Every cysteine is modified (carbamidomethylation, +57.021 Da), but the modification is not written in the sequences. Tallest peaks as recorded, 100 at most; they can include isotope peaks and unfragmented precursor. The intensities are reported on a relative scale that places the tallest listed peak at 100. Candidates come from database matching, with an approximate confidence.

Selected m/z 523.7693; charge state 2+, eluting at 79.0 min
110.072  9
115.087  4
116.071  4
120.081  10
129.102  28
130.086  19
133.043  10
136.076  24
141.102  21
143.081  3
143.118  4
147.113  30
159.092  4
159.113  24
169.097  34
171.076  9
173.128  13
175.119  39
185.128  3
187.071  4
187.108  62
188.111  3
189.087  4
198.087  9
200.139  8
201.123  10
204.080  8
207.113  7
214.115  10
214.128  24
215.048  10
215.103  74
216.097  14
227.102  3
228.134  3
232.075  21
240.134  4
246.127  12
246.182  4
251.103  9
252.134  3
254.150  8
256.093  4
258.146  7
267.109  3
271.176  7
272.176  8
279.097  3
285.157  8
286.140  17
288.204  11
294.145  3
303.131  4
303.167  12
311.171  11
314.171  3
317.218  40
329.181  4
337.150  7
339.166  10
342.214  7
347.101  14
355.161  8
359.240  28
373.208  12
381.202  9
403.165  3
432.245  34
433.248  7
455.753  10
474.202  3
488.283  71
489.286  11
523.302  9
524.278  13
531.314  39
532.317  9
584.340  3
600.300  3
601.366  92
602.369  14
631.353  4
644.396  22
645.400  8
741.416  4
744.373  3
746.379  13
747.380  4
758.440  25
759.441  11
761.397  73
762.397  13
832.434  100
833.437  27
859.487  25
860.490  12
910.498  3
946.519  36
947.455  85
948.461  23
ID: VDACIEALR
Est. probability: 99%
Modified residues: only the fixed ones; Formula: C43H75N13O15S; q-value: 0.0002; Measured neutral mass: 1045.524 Da
Ions assigned: y1+ = 175.12 | y2+ = 288.20 | y3+ = 359.24 | y4+ = 488.28 | y5+ = 601.37 | y6+ = 761.40 | y6++ = 381.20 | y7+ = 832.43 | y8+ = 947.46 | b2+ = 215.10 | b3+ = 286.14 | y2-NH3+ = 271.18 | y3-NH3+ = 342.21 | y5-NH3+ = 584.34 | y6-NH3+ = 744.37 | a2+ = 187.11 | a3+ = 258.15 | int(AL) = 185.13 | int(DA) = 187.07 | int(AC-CO) = 204.08 | int(AC) = 232.08 | int(IEA) = 314.17 | int(DAC) = 347.10 | int(CIE) = 403.17 | int(ACIE) = 474.20 | imm. C(cam) = 133.04 | a2+ isotope = 188.11 | y4+ isotope = 489.29 | y5+ isotope = 602.37 | y6+ isotope = 762.40 | y7+ isotope = 833.44 | y8+ isotope = 948.46

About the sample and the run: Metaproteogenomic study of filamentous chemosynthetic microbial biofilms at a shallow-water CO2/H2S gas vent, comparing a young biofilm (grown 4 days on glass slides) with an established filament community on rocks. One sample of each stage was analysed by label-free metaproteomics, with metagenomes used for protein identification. Experimental condition: organism: microbial mat metagenome (Epsilon- and Gammaproteobacteria); material: filamentous microbial biofilm; setting: shallow-water marine gas vent, about 3 m depth; extract: total protein, Laemmli buffer and urea, in-gel trypsin digest; method: label-free nanoLC-MS/MS, C18, Q Exactive HF, data-dependent acquisition. The peptides result from digestion with trypsin.